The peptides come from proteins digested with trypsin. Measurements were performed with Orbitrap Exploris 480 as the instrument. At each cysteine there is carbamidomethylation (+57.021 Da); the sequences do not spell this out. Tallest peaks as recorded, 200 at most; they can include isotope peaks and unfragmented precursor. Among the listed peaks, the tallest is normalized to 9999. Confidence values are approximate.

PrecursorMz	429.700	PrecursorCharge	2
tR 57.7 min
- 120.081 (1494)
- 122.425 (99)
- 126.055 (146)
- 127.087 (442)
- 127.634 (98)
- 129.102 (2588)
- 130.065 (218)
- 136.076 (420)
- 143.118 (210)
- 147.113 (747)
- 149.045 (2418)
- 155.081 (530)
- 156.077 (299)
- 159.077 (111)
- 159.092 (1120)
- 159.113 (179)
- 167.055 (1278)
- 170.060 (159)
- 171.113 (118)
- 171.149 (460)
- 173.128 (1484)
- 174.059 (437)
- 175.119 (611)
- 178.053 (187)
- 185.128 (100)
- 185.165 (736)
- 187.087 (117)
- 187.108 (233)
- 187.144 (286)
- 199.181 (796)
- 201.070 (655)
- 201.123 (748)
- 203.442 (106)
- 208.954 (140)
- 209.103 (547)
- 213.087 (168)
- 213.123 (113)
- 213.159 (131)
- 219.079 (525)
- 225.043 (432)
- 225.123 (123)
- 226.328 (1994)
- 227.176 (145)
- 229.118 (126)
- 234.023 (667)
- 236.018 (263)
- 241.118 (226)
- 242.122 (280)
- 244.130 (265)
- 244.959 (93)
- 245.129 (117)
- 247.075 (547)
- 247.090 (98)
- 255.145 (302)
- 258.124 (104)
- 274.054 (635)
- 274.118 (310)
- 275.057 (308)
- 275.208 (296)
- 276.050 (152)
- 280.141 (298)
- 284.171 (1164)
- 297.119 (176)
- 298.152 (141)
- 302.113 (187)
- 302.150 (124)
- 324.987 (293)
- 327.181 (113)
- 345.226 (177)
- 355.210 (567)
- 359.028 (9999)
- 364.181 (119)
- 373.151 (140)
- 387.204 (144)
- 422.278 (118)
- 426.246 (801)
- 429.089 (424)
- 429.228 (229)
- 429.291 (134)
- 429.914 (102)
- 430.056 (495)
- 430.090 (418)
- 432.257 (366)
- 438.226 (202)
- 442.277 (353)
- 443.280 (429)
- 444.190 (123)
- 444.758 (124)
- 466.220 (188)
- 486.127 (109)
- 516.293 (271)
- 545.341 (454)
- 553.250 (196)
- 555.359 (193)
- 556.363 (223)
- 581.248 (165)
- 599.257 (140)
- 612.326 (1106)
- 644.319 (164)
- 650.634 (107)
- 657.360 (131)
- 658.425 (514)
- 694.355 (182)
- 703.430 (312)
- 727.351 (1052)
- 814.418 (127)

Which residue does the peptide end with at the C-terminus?
K (lysine).

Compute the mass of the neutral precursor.
The calculation (m/z − 1.00728) × 2 returns 857.385 Da.

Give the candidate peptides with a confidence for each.
#1 MDWAAHK: 0.99

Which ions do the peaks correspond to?
129.102	y1-H2O
147.113	y1
159.092	immonium W
219.079	a2
247.075	b2
284.171	y2
298.152	y5-NH3 2+
355.210	y3
364.181	y6 2+
426.246	y4
612.326	y5
727.351	y6

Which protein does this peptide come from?
Protein NDRG2 (Ndrg2, Q8VBU2), residues 179 to 185.